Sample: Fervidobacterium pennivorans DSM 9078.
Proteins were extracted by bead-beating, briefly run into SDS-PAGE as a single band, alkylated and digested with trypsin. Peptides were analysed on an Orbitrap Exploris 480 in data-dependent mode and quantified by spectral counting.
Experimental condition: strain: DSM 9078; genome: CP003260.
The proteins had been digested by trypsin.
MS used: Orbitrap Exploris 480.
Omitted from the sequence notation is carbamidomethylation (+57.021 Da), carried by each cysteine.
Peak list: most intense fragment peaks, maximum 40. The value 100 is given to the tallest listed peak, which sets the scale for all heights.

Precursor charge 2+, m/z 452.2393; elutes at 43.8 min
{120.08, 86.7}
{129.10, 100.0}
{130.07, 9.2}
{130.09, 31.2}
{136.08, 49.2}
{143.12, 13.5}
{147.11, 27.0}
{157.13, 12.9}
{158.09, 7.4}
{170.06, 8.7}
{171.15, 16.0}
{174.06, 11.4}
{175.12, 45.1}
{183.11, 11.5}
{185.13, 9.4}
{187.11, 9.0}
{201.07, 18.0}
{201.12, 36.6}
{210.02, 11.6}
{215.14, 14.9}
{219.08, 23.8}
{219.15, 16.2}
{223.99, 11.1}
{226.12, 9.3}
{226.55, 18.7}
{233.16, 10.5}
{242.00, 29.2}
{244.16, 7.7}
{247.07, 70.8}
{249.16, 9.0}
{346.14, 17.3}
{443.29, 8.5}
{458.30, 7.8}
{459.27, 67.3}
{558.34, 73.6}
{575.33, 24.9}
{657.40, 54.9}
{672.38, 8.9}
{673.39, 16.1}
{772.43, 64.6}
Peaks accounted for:
175.12: y1 +R
459.27: y4 +GNL
558.34: y5 +V
657.40: y6 +V
772.43: y7 +D
247.07: b2 +MD
346.14: b3 +V
158.09: y1-NH3
219.08: a2
Assignment: MDVVGNLR
Assignment confidence: firm, 99%
Close rivals: -
Modified residues: none
Monoisotopic mass: 902.4644 Da
Error: -0.4 ppm
Share of listed intensity explained: 39%
Source protein: Single-stranded-DNA-specific exonuclease RecJ (Ferpe_0661, H9UB96)
Protein positions: 537-544
Taxon: Fervidobacterium pennivorans
Measured neutral mass: 902.464 Da
Residues the ladder does not order: G5-L7